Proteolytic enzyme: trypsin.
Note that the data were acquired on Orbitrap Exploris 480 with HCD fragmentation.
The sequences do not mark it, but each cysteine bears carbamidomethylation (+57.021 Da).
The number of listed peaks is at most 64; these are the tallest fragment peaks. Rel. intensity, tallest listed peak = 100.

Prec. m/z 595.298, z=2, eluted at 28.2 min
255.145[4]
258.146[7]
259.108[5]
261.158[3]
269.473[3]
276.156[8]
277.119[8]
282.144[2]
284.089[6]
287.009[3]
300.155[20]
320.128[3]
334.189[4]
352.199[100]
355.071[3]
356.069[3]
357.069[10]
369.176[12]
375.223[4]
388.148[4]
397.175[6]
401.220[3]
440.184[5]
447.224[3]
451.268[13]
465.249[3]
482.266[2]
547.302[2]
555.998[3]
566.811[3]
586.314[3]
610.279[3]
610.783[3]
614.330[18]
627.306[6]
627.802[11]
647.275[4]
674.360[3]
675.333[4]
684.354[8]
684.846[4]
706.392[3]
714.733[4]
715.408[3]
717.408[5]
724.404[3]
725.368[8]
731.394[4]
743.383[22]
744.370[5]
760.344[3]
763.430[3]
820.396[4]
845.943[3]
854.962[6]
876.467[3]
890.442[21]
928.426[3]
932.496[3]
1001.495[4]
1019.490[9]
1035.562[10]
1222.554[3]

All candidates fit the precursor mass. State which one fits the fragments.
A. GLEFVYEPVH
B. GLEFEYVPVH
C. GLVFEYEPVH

Which one? B, GLEFEYVPVH. Counting the matched b and y ions gives 7 for A, 9 for B and 3 for C.

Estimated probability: 99%
Interpreted peaks:
  255.145 y_2
  352.199 y_3
  451.268 y_4
  614.330 y_5
  743.383 y_6
  890.442 y_7
  1019.490 y_8
  300.155 b_3
  447.224 b_4
  334.189 y_3-H2O
  725.368 y_6-H2O
  282.144 b_3-H2O
  820.396 b_7-H2O
  259.108 internal EF-H2O
  277.119 internal EF
  440.184 internal FEY